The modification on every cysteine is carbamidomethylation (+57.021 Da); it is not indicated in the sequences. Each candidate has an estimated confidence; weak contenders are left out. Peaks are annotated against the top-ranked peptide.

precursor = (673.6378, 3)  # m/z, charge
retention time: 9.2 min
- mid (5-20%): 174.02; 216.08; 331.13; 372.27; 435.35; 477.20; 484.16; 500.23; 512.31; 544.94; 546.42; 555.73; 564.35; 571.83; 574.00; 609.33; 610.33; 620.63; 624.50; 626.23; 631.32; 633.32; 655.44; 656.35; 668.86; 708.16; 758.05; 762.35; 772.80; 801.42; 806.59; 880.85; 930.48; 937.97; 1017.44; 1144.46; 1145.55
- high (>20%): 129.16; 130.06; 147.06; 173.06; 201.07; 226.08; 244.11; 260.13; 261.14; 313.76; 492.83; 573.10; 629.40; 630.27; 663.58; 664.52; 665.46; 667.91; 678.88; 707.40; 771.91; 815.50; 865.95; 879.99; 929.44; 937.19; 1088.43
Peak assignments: y1 = 147.06 | y2 = 261.14 | y4 = 477.20 | y7 = 762.35 | b5 = 626.23 | b5++ = 313.76 | b7++ = 435.35 | b8++ = 492.83 | b10++ = 571.83 | b11++ = 629.40 | b12++ = 678.88 | b13++ = 707.40 | b14++ = 771.91 | b15++ = 815.50 | b16++ = 879.99 | b17++ = 937.19 | y2-NH3 = 244.11 | y3-H2O = 372.27 | b5-NH3 = 609.33 | b15-H2O++ = 806.59 | a1 or y1-H2O = 129.16 | parent-H2O+++ = 667.91
Plausible peptides:
#1 RTRPDNEDTGDVGESENK [0.99]
PTMs: none
Formula: C78H127N27O36
Monoisotopic mass: 2017.8937 Da
Precursor mass error: -1.1 ppm
Share of listed intensity explained: 49%
Backbone bonds with an ion: 11 of 17
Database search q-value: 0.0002
Protein: Nucleolar protein 4 (NOP4, P37838)
Residues: 631-648
Protein's organism: Saccharomyces cerevisiae
Observed mass: 2017.892 Da
Stretches of unproven order: R1-D5, N6-E7, T9-G10

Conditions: The analysed material came from Saccharomyces cerevisiae. Sample conditions: material: chromatin fraction. Digestion protease: trypsin. Fragmentation was carried out by HCD, with Orbitrap Fusion as the instrument. Fragment masses are of low resolution, good to about 0.5 m/z.